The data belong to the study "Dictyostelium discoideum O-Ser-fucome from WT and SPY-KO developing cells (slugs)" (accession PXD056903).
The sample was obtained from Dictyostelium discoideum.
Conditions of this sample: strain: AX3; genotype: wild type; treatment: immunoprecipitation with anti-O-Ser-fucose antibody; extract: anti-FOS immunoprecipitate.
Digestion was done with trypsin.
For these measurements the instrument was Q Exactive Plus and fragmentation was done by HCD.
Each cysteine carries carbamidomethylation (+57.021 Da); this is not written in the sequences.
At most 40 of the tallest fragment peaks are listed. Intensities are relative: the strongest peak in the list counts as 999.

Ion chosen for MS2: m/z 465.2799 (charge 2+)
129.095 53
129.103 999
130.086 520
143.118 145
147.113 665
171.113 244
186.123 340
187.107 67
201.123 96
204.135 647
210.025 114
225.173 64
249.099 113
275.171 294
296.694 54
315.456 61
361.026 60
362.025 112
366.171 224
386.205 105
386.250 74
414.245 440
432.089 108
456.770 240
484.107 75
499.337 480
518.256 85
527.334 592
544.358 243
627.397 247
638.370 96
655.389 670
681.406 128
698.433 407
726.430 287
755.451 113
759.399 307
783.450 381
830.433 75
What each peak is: 129.103 y1-H2O; 655.389 b6; 147.113 y1; 204.135 y2; 527.334 b5; 130.086 y1-NH3; 499.337 a5; 414.245 b4; 698.433 a7; 783.450 b8; 186.123 y2-H2O; 275.171 y3; 726.430 b7; 627.397 a6; 171.113 internal-LG; 456.770 prec-NH3++; 143.118 internal-LG-CO; 755.451 y8-H2O; 386.205 y4-NH3; 638.370 b6-NH3; 201.123 internal-SI; 386.250 a4; 187.107 y2-NH3
Putative peptide: RLGSIQAGK [98%]
Modified residues: none
Chemical formula: C39H72N14O12
Theoretical neutral mass: 928.5454 Da
Precursor mass error: -0.2 ppm
Matched intensity: 81%
Bond coverage: 5 of 8